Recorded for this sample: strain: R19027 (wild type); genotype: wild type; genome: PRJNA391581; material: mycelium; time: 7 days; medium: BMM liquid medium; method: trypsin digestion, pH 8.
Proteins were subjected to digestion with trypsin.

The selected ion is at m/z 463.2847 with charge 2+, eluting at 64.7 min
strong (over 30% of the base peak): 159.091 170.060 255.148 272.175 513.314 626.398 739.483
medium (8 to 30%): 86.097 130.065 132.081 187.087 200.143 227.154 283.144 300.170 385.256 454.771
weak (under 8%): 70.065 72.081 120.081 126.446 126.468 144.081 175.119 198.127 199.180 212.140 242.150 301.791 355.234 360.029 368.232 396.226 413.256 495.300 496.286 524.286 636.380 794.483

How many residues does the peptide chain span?
Peptide length = 7 residues.

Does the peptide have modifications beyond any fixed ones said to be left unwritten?
Negative.

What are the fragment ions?
m/z 175.119: y1
m/z 272.175: y2
m/z 385.256: y3
m/z 513.314: y4
m/z 626.398: y5
m/z 739.483: y6
m/z 300.170: b2
m/z 413.256: b3
m/z 255.148: y2-NH3
m/z 368.232: y3-NH3
m/z 495.300: y4-H2O
m/z 496.286: y4-NH3
m/z 524.286: b4-NH3
m/z 636.380: b5-H2O
m/z 454.771: prec-NH3^2
m/z 242.150: internal-IQ
m/z 355.234: internal-LIQ
m/z 70.065: immonium P
m/z 86.097: immonium L/I
m/z 159.091: immonium W

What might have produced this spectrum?
WLIQIPR, probability 99%

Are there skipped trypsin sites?
Missed cleavages: none.

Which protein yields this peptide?
AMP deaminase (SMACR_00470, A0A8S8ZX47), residues 609 to 615.

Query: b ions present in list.
b2 and b3.

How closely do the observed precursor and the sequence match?
+0.4 ppm, based on a calculated m/z of 463.2845.